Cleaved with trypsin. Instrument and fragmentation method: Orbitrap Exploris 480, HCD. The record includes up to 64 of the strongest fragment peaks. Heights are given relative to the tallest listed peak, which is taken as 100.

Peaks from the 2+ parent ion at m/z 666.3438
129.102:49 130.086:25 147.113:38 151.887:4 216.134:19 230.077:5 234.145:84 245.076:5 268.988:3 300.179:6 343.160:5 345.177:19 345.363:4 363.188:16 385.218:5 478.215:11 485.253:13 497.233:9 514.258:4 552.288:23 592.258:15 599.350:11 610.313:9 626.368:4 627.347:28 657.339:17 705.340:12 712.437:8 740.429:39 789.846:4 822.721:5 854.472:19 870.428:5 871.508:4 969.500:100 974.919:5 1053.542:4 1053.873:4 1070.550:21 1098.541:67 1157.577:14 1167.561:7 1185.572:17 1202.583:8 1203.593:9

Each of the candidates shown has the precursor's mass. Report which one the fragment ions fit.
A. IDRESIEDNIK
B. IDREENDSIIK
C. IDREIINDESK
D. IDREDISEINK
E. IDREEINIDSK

Candidate C. Matching b and y ions: 5 for A, 5 for B, 16 for C, 5 for D and 8 for E.

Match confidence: near certain, 99%
Identified fragments:
  129.102 y1-H2O
  130.086 y1-NH3
  147.113 y1
  216.134 y2-H2O
  230.077 ND internal
  234.145 y2
  245.076 DE internal
  343.160 IND internal
  345.177 y3-H2O
  363.188 y3
  385.218 b3
  478.215 y4
  485.253 b8²⁺
  497.233 b4-NH3
  514.258 b4
  552.288 y9²⁺
  592.258 y5
  599.350 a5
  610.313 b5-NH3
  627.347 b5
  657.339 p-H2O²⁺
  705.340 y6
  712.437 a6
  740.429 b6
  854.472 b7
  969.500 b8
  1070.550 a9
  1098.541 b9
  1157.577 a10
  1167.561 b10-H2O
  1185.572 b10